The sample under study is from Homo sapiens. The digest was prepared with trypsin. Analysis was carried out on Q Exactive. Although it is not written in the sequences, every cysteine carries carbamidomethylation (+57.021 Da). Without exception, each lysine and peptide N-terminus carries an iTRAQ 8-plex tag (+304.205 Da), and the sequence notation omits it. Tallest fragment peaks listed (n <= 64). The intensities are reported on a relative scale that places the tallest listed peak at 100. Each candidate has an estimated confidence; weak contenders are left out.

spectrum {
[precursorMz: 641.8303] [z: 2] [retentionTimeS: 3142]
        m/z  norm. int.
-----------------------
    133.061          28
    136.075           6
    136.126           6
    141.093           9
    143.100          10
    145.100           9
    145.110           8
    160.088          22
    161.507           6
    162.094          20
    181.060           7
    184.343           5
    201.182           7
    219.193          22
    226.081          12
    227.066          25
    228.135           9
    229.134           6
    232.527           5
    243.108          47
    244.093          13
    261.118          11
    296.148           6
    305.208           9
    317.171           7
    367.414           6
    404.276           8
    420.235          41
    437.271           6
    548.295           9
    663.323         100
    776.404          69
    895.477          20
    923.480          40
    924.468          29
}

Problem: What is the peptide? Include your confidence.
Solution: DQDLFVQN
Confidence: 99%

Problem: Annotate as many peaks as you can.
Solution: {"133.061": "y1+", "228.135": "int(VQ)", "243.108": "y2-H2O+", "244.093": "y2-NH3+", "261.118": "y2+", "420.235": "b1+", "548.295": "b2+", "663.323": "b3+", "776.404": "b4+", "895.477": "a5+", "923.480": "b5+"}

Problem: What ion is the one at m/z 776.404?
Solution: The peak at m/z 776.404 is b4+: the first 4 residues (DQDL), charge 1+.

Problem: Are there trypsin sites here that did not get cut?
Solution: Count: 0.

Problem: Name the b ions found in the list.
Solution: b1, b2, b3, b4 and b5.